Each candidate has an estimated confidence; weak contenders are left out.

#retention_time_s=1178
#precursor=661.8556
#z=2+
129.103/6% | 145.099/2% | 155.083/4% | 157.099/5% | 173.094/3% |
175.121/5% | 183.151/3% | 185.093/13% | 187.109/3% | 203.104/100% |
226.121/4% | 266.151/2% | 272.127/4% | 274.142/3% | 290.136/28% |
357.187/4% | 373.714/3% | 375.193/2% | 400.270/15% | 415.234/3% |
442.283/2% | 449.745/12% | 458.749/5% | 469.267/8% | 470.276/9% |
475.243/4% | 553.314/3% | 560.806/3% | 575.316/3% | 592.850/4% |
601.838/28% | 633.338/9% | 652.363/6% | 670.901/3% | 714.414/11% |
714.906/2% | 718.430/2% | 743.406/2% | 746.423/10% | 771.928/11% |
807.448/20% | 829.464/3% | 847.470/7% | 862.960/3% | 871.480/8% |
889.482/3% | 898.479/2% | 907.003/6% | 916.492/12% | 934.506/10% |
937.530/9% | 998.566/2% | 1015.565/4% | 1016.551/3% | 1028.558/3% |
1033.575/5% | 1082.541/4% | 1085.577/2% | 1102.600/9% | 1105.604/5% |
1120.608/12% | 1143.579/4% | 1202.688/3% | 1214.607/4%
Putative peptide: NGKGIYLTSVSPS
Posterior probability: 99%
Other candidates: n/a
Modified residues: none
Molecular formula: C58H95N15O20
Precursor error: +6.7 ppm
Backbone bonds with an ion: 8 of 12
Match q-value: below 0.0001
Measured neutral mass: 1321.697 Da
Order not shown by the fragments: N1-G4, P12-S13
Peak identities: {"y2 +PS": 203.104, "y3 +S": 290.136, "b4": 357.187, "b5 +I": 470.276, "b6 +Y": 633.338, "b7 +L": 746.423, "b7++": 373.714, "b8 +T": 847.470, "b9 +S": 934.506, "b10 +V": 1033.575, "b11 +S": 1120.608, "b11++": 560.806, "y2-H2O": 185.093, "y3-H2O": 272.127, "b8-H2O": 829.464, "b8-H2O++": 415.234, "b9-H2O": 916.492, "b9-H2O++": 458.749, "b10-H2O": 1015.565, "b10-NH3": 1016.551, "b11-H2O": 1102.600, "a5": 442.283, "a7": 718.430, "int SV": 187.109, "int SVS": 274.142}

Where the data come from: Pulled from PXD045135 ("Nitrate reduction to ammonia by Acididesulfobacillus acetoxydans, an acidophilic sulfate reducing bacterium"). The biological source of the sample is Acididesulfobacillus acetoxydans. The proteins underwent trypsin digestion. Instrument: Orbitrap Exploris 480 (fragmentation by HCD).